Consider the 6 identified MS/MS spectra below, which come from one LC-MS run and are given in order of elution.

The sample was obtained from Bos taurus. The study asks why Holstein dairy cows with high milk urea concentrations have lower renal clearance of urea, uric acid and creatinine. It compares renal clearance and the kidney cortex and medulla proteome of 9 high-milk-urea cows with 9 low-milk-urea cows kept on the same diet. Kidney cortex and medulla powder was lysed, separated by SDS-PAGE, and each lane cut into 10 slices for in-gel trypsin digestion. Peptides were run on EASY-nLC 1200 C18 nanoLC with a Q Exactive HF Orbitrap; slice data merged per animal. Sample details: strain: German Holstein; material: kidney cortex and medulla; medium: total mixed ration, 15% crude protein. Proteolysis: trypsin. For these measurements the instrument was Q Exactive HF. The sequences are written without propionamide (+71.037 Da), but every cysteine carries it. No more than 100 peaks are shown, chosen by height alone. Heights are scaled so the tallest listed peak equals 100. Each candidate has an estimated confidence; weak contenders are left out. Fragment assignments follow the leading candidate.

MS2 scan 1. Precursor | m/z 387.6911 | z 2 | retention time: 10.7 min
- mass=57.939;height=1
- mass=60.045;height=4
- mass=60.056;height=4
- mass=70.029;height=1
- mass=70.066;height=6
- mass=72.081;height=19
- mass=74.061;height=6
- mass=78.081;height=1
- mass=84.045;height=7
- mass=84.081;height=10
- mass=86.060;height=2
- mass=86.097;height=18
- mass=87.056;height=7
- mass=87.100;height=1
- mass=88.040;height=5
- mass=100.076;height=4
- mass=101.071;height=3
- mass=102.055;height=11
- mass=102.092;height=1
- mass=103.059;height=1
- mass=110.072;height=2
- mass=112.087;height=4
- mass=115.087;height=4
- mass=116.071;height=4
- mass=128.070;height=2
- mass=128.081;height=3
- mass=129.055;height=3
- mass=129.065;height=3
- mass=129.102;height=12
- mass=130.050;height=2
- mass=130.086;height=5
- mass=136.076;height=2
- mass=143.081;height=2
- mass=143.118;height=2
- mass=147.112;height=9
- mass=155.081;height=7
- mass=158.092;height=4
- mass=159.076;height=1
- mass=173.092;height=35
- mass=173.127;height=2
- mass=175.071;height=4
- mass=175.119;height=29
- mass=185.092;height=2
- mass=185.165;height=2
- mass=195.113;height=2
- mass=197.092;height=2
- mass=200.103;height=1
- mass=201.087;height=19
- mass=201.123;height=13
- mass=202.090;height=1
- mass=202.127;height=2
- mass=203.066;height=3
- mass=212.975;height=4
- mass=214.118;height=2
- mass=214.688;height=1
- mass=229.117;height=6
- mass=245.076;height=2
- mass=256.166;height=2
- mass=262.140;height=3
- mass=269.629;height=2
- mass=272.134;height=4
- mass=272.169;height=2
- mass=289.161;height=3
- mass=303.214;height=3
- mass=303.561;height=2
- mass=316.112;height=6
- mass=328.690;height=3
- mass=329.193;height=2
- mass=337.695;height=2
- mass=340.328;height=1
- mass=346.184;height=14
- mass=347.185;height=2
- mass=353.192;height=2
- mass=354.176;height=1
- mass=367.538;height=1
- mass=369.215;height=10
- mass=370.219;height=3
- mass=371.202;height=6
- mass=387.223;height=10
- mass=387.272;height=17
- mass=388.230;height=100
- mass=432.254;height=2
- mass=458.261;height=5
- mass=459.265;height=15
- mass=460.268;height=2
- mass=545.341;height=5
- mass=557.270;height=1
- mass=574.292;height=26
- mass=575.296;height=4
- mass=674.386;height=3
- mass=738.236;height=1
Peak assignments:
84.045,Imm-E-H2O
86.097,Imm-L/I
87.056,Imm-N
87.100,Imm-L/I+i
88.040,Imm-D
102.055,Imm-E
103.059,Imm-E+i
112.087,Imm-R-NH3
158.092,y1-NH3
173.092,a2
175.119,y1
201.087,b2
201.123,int. DL-CO
202.090,b2+i
202.127,int. DL-CO+i
229.117,int. DL
245.076,int. ED
272.134,y2-NH3
289.161,y2
316.112,b3
346.184,y3
347.185,y3+i
459.265,y4
460.268,y4+i
557.270,y5-NH3
574.292,y5
575.296,y5+i
What it could be:
  AEDLGNR (98%)
Error: +1.1 ppm | Intensity explained: 42% | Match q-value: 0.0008 | Measured neutral mass: 773.368 Da

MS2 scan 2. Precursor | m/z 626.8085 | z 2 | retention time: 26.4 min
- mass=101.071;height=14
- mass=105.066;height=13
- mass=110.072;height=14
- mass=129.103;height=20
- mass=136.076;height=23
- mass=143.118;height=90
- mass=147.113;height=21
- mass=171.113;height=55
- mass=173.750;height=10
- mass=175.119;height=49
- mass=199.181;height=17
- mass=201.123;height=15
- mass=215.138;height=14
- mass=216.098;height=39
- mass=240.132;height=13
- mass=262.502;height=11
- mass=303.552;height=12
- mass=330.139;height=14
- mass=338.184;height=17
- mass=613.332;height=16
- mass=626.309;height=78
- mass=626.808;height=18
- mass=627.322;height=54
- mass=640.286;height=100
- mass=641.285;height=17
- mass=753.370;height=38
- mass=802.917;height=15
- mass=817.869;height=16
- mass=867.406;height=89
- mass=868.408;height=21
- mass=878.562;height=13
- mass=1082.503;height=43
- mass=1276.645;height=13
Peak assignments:
101.071,Imm-Q
136.076,Imm-Y
143.118,a2
171.113,b2
175.119,y1
216.098,int. SQ
240.132,b3-H2O
330.139,int. SQN
338.184,y2
613.332,b6
626.808,precursor²⁺
640.286,y4
641.285,y4+i
753.370,y5
867.406,y6
868.408,y6+i
1082.503,y8
What it could be:
  AVSQNICQYR (99%)
Error: -0.4 ppm | Intensity explained: 66% | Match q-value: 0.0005 | Measured neutral mass: 1251.602 Da

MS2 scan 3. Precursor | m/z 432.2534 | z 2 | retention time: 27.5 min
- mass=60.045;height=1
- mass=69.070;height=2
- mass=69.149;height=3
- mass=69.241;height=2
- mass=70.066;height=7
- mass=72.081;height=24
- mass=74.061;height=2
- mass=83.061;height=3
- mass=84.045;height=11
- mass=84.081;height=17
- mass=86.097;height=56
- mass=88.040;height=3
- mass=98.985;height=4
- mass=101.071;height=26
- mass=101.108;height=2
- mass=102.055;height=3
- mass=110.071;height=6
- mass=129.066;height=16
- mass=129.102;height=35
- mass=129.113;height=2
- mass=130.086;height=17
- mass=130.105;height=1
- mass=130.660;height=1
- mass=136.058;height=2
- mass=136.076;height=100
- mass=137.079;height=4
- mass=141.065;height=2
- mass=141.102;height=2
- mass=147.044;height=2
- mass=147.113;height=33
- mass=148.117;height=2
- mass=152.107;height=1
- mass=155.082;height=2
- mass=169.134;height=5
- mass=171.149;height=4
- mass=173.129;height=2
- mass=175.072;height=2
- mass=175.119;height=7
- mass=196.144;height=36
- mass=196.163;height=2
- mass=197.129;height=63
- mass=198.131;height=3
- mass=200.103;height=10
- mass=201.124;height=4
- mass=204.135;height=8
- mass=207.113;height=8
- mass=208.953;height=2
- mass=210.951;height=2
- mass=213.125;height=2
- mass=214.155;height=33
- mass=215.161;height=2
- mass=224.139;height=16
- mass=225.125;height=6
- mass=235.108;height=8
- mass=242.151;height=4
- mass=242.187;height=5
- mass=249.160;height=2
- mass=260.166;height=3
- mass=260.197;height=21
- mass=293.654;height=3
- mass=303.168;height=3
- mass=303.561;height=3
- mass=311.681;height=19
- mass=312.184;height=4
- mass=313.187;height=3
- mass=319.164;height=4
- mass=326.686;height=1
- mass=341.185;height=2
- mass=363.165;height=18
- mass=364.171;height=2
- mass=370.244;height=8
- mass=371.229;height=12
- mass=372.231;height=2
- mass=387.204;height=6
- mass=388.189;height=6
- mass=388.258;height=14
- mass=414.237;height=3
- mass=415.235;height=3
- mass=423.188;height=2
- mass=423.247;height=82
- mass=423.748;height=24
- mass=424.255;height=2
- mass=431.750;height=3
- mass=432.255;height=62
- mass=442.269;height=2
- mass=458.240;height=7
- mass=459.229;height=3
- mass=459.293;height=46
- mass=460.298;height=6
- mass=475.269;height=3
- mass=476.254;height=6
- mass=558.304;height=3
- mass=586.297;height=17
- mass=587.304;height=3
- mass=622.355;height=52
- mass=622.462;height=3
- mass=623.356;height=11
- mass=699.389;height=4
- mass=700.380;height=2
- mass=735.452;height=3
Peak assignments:
84.045,Imm-Q-NH3
84.081,Imm-K-NH3
86.097,Imm-L/I
101.071,a1
101.108,Imm-K
129.102,y1-H2O
130.086,y1-NH3
130.105,y1-H2O+i
136.076,Imm-Y
137.079,Imm-Y+i
147.113,y1
148.117,y1+i
200.103,int. AQ
207.113,int. YA-CO
214.155,a2
224.139,b2-H2O
225.125,b2-NH3
235.108,int. YA
242.151,b2
242.187,y2-H2O
260.197,y2
303.168,y5-NH3²⁺
311.681,y5²⁺
312.184,y5²⁺+i
313.187,int. AQL
363.165,int. YAQ
364.171,int. YAQ+i
370.244,y3-H2O
371.229,y3-NH3
372.231,y3-NH3+i
387.204,b3-H2O
388.189,b3-NH3
388.258,y3
423.247,precursor-H2O²⁺
423.748,precursor-H2O²⁺+i
432.255,precursor²⁺
442.269,y4-NH3
458.240,b4-H2O
459.229,b4-NH3
459.293,y4
460.298,y4+i
476.254,b4
586.297,b5-H2O
587.304,b5-H2O+i
622.355,y5
623.356,y5+i
699.389,b6-H2O
735.452,y6
What it could be:
  QIYAQLK (99%)
Error: +1.1 ppm | Intensity explained: 75% | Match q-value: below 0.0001 | Measured neutral mass: 862.492 Da

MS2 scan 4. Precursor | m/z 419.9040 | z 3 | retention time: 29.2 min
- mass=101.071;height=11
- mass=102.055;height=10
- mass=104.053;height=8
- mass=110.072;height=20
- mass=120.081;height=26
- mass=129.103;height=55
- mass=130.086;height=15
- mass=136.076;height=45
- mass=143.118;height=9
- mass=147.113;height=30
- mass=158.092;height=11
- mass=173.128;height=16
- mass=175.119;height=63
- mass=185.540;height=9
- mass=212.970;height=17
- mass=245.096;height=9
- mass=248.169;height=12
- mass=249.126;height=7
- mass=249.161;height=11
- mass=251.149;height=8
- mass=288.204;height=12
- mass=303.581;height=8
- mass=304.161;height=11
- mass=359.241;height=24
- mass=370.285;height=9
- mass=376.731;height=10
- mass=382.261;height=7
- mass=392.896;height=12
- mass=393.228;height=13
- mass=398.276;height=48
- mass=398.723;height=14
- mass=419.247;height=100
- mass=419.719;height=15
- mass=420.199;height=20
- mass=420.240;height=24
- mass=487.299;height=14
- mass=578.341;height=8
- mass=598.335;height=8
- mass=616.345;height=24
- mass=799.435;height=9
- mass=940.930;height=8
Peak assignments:
101.071,Imm-Q
102.055,Imm-E
104.053,Imm-M
158.092,y1-NH3
175.119,y1
248.169,b5²⁺
288.204,y2
359.241,y3
370.285,a4
398.276,b4
487.299,y4
598.335,y5-H2O
616.345,y5
What it could be:
  KGLVPM[Oxidation]EQAIR (99%)
Error: -0.7 ppm | Intensity explained: 32% | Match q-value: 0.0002 | Measured neutral mass: 1256.690 Da

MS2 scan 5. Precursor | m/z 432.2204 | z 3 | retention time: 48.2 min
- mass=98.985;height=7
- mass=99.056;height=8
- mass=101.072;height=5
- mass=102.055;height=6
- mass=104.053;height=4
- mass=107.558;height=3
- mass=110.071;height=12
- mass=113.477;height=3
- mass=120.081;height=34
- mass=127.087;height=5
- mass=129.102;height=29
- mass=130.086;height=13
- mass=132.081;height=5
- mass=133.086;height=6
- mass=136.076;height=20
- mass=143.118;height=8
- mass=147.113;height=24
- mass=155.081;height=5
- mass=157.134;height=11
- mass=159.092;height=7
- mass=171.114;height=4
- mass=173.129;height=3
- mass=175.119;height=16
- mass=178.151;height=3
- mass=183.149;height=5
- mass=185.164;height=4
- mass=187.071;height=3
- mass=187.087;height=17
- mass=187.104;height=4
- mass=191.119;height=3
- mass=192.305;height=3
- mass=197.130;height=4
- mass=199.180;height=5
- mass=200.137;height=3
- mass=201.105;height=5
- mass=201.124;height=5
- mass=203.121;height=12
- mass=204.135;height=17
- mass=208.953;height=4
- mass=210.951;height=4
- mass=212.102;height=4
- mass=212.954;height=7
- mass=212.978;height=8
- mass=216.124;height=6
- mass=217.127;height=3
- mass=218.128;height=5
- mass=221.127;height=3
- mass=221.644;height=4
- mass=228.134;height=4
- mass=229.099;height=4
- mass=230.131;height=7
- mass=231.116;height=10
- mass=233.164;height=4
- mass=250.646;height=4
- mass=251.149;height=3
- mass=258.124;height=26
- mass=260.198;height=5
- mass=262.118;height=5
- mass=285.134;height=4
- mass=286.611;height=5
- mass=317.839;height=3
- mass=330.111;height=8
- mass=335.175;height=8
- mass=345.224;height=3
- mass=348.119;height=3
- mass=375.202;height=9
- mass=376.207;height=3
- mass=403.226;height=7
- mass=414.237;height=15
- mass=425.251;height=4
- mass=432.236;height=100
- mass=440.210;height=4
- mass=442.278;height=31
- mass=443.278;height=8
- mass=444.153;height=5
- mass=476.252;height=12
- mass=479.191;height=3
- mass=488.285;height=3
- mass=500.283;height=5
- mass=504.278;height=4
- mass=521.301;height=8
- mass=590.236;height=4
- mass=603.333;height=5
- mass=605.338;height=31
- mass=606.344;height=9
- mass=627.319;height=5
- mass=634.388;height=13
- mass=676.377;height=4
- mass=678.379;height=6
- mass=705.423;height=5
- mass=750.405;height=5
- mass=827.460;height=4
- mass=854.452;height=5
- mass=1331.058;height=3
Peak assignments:
101.072,Imm-Q
102.055,a1
104.053,Imm-M
120.081,Imm-F
129.102,y1-H2O
130.086,y1-NH3
147.113,y1
204.135,y3²⁺
260.198,y2
330.111,b3-H2O
348.119,b3
375.202,int. LNF
376.207,int. LNF+i
444.153,b4-H2O
488.285,int. LNFI
504.278,y4-NH3
521.301,y4
634.388,y5
705.423,y6
What it could be:
  EAM[Oxidation]NQALNFIK (99%)
Error: +0.5 ppm | Intensity explained: 25% | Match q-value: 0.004 | Measured neutral mass: 1293.639 Da

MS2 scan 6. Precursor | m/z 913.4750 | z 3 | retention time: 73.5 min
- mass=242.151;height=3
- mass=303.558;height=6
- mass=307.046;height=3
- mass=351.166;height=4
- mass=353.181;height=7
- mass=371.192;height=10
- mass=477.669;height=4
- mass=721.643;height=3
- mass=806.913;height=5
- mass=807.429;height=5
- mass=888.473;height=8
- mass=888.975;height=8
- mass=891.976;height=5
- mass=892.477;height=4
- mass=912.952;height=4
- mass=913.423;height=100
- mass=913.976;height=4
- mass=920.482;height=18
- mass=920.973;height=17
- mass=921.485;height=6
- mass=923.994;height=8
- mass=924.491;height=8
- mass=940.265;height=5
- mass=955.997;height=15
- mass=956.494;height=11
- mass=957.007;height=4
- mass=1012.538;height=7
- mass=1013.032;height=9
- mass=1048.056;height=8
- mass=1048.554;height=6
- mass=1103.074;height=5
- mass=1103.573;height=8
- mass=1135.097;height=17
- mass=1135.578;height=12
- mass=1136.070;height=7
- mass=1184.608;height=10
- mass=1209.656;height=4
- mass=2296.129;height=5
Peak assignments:
242.151,int. IQ
353.181,b3-H2O
371.192,b3
891.976,y16²⁺
892.477,y16²⁺+i
920.482,y17²⁺
923.994,y18-CH4SO²⁺
924.491,y18-CH4SO²⁺+i
955.997,y18²⁺
956.494,y18²⁺+i
1012.538,y19²⁺
1013.032,y19²⁺+i
1048.056,y20²⁺
1048.554,y20²⁺+i
1135.097,y21²⁺
1184.608,y22²⁺
What it could be:
  EIQVCALAGPNQGIAEILM[Oxidation]NRPSAR (90%)
Error: +1.0 ppm | Intensity explained: 39% | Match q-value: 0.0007 | Measured neutral mass: 2737.403 Da